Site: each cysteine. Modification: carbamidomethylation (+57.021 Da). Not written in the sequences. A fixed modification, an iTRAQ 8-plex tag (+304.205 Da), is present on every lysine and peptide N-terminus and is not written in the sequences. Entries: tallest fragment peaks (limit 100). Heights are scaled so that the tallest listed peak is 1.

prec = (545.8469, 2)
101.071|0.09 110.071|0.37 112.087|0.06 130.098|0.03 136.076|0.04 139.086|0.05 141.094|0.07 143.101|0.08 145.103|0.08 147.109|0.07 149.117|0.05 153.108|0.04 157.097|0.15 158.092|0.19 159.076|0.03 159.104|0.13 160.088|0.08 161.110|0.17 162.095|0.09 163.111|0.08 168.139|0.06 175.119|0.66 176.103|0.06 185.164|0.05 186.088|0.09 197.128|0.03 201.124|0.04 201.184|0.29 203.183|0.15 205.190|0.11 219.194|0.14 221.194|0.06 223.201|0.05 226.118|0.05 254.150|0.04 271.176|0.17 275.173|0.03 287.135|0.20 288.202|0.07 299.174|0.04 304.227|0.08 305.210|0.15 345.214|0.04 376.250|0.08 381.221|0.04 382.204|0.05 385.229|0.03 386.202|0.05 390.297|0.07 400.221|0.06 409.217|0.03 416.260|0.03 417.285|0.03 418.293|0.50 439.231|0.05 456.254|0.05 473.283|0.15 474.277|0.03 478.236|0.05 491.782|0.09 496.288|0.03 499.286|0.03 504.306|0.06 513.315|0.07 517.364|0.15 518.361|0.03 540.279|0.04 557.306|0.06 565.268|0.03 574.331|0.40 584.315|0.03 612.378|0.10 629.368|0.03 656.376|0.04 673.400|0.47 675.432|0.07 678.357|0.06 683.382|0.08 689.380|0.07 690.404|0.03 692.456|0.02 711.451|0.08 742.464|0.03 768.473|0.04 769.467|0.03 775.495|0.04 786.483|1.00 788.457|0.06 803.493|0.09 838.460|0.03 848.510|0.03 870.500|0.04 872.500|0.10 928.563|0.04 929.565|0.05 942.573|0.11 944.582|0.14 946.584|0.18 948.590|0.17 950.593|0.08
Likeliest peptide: LVTGQIR (prob. 99%)
PTMs: only the fixed ones
Molecular formula: C41[13C]7H87N14[15N]O13
Mass error: -1.9 ppm
Explained intensity: 37%
Bonds covered: 6 of 6
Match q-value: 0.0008
Protein match: Cation-transporting P-type ATPase N-terminal domain-containing protein (PTTT1_LOCUS46317, A0A8J9T508)
Taxon: Phaeodactylum tricornutum
Measured neutral mass: 1089.679 Da
Matched peaks: 101.071 = Imm-Q; 112.087 = Imm-R-NH3; 158.092 = y1-NH3; 175.119 = y1; 271.176 = y2-NH3; 287.135 = int TGQ; 288.202 = y2; 305.210 = whole tag; 386.202 = int VTGQ; 390.297 = a1; 400.221 = int TGQI; 416.260 = y3; 418.293 = b1; 456.254 = y4-NH3; 473.283 = y4; 517.364 = b2; 557.306 = y5-NH3; 574.331 = y5; 656.376 = y6-NH3; 673.400 = y6; 675.432 = b4; 775.495 = a5; 803.493 = b5

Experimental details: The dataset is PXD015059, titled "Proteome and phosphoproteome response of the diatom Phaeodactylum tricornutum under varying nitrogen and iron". Taxon: Phaeodactylum tricornutum. Experimental condition: material: cells. Digestion: trypsin. The spectra were recorded on LTQ Orbitrap Velos.